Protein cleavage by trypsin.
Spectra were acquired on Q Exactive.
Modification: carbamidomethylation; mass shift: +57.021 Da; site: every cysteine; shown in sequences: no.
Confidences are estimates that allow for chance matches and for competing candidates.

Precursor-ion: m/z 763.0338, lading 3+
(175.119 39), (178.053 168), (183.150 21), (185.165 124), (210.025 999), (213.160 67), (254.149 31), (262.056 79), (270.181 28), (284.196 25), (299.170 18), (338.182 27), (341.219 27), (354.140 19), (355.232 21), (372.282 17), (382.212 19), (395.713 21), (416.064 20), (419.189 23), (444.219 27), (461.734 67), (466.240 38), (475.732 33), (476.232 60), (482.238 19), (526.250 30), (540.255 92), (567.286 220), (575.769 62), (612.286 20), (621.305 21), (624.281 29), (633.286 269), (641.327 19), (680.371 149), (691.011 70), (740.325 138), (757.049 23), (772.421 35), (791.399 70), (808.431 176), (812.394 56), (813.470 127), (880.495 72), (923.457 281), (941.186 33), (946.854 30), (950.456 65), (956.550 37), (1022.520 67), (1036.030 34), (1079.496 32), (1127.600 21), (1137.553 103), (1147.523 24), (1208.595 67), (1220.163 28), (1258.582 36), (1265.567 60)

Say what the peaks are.
y(1)+ +R 175.119, y(2)+ +Y 338.182, y(3)+ +Q 466.240, y(4)+ +T 567.286, y(5)+ +L 680.371, y(6)+ +Q 808.431, y(7)+ +D 923.457, y(8)+ +V 1022.520, y(9)+ +D 1137.553, y(10)+ +A 1208.595, y(17)+++ 691.011, b(3)+ +[+42.0106]-SSH 354.140, b(4)+ +K 482.238, b(6)+ +EE 740.325, b(7)++ +P 419.189, b(8)+ +L 950.456, b(8)++ 475.732, b(9)+ +E 1079.496, b(9)++ 540.255, b(10)++ +A 575.769, b(11)+ +D 1265.567, b(11)++ 633.286, y(6)-NH3+ 791.399, y(6)-H2O++ 395.713, b(11)-H2O++ 624.281, internal PLEAD 526.250

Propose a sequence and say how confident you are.
[+42.0106]-SSHKEEPLEADVDQLTQYR
Assignment confidence: firm, 99%